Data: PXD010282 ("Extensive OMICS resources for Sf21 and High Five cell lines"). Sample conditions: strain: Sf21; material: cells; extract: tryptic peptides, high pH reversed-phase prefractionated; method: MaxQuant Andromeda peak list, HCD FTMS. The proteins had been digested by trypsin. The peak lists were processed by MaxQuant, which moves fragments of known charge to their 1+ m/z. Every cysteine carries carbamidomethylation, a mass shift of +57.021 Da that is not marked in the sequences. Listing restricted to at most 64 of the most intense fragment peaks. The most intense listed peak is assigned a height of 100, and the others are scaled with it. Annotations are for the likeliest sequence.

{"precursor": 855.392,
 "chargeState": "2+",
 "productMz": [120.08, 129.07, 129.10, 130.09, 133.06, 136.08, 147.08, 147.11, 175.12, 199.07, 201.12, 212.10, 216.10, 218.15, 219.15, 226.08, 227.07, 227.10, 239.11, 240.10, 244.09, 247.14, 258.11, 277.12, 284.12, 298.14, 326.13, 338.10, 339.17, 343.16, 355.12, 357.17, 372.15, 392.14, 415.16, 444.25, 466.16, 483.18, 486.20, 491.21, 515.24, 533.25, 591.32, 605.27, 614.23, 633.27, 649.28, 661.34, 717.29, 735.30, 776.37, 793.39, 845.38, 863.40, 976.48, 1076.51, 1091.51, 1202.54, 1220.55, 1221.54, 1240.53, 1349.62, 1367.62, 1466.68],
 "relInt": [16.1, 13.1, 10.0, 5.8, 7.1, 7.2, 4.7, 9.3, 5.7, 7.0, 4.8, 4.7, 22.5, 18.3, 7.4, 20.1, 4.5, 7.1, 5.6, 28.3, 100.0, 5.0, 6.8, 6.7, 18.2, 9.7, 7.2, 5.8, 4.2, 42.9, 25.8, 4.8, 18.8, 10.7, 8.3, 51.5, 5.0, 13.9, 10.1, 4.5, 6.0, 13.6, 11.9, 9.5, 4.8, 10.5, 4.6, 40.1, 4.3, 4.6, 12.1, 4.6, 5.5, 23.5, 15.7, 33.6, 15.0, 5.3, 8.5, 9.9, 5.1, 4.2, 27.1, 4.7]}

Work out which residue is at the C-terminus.
Lysine, written K.

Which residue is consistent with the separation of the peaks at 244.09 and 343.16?
Delta = 99.07; match: valine (V) (residue mass 99.07).

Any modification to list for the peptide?
Yes, the following: deamidation on N9.

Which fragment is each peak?
y1 +K (147.11), y5 (661.34), y6 +N(+0.98) (776.37), y7 +S (863.40), y8 +I (976.48), y9 +D (1091.51), y10 +E (1220.55), y11 +F (1367.62), y12 +V (1466.68), b2 +NE (244.09), b3 +V (343.16), y1-H2O (129.10), y1-NH3 (130.09), y7-H2O (845.38), y10-H2O (1202.54), y11-H2O (1349.62), b2-H2O (226.08), b2-NH3 (227.07), b3-NH3 (326.13), a2 (216.10), IS internal (201.12), VF-CO internal (219.15), VF internal (247.14), FE internal (277.12), FED internal (392.14), VFED internal (491.21), N(+0.98)GRW internal (515.24), immonium F (120.08)

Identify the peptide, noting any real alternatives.
NEVFEDISN(+0.98)GRWDK
Match probability: 0.99

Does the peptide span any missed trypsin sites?
1, on the C-terminal side of R11.